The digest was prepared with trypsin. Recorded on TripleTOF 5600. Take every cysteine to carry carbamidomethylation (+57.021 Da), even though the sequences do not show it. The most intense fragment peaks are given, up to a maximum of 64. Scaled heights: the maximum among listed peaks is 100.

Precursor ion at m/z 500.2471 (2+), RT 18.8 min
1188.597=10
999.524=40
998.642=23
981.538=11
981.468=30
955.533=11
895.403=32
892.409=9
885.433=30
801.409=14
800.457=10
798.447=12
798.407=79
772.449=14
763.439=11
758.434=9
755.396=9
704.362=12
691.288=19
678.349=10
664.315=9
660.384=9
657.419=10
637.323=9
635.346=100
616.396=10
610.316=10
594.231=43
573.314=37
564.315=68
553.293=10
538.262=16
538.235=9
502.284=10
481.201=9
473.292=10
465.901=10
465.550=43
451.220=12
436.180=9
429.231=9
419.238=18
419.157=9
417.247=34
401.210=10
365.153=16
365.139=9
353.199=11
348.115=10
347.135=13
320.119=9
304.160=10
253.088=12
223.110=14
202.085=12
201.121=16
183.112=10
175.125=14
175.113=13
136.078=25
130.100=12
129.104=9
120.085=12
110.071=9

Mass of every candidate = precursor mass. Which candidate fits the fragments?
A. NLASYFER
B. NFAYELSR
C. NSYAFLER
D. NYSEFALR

Best fit: C
Matched b and y ions by option: 2 for A, 1 for B, 9 for C and 3 for D.

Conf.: 99%
Labelled peaks: 304.160 is y2; 417.247 is y3; 564.315 is y4; 635.346 is y5; 798.407 is y6; 885.433 is y7; 202.085 is b2; 365.139 is b3; 436.180 is b4; 347.135 is b3-H2O; 348.115 is b3-NH3; 419.157 is b4-NH3; 136.078 is imm(Y)